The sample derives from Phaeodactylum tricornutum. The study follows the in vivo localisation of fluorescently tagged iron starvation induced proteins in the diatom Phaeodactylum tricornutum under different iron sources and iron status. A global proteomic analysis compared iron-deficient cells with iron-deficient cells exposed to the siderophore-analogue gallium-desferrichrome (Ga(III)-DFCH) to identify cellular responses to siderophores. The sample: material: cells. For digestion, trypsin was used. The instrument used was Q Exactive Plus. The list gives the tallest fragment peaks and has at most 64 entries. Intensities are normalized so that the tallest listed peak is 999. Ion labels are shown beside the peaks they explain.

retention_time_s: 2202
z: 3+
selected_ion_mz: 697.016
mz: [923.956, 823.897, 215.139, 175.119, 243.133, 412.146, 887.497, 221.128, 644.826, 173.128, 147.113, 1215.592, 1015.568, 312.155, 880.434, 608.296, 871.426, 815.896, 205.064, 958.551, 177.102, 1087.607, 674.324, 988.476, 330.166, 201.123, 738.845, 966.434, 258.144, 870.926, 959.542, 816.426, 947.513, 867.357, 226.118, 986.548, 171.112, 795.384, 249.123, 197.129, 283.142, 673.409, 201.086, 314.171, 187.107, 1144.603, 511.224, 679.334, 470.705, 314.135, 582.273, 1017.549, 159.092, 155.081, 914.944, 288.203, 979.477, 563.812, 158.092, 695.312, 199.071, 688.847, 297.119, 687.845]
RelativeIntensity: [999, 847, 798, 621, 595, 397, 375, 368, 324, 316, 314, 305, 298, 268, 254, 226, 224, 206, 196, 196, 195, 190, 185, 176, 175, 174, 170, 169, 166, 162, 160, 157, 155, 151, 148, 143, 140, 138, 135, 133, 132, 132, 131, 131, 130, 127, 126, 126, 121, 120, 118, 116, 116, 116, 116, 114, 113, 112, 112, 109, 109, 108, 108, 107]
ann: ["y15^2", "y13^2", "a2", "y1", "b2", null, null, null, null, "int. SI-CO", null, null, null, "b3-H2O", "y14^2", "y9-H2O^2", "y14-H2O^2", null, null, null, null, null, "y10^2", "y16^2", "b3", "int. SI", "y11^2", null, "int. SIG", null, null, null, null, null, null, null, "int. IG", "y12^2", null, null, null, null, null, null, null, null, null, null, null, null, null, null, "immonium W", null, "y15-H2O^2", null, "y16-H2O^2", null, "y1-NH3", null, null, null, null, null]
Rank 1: LESIGLENTEENRQVW[+15.9949]R [65%]; alternatively another sequence or form [35%]
Measured neutral mass: 2088.026 Da